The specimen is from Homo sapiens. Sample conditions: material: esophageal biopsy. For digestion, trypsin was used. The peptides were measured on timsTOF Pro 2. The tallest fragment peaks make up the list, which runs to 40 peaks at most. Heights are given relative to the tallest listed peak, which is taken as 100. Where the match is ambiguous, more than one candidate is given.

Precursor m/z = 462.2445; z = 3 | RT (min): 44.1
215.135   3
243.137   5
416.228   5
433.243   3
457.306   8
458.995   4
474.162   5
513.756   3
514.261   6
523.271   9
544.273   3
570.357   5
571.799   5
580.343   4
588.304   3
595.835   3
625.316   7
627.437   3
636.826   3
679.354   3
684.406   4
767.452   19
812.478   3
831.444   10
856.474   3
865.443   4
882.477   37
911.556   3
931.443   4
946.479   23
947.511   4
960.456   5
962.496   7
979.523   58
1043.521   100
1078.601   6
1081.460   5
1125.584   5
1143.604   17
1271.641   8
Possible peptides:
1. LEVPDM(ox)NIRGPK | firm
PTMs: oxidation on M6
Calculated monoisotopic mass: 1383.7180 Da
Share of listed intensity explained: 71%
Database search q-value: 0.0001
Protein: Neuroblast differentiation-associated protein AHNAK (AHNAK, Q09666)
Protein positions: 2482-2493
Taxon: Homo sapiens
Precursor neutral mass: 1383.712 Da
Order not fixed by the main ion series: N7-K12
Annotation: 215.135 is a2, 243.137 is b2, 416.228 is y7²⁺, 474.162 is PDM(ox)N internal, 513.756 is y9-NH3²⁺, 571.799 is y10²⁺, 684.406 is y6, 767.452 is y7-CH4SO, 831.444 is y7, 882.477 is y8-CH4SO, 946.479 is y8, 979.523 is y9-CH4SO, 1043.521 is y9, 1078.601 is y10-CH4SO, 1125.584 is y10-NH3, 1271.641 is y11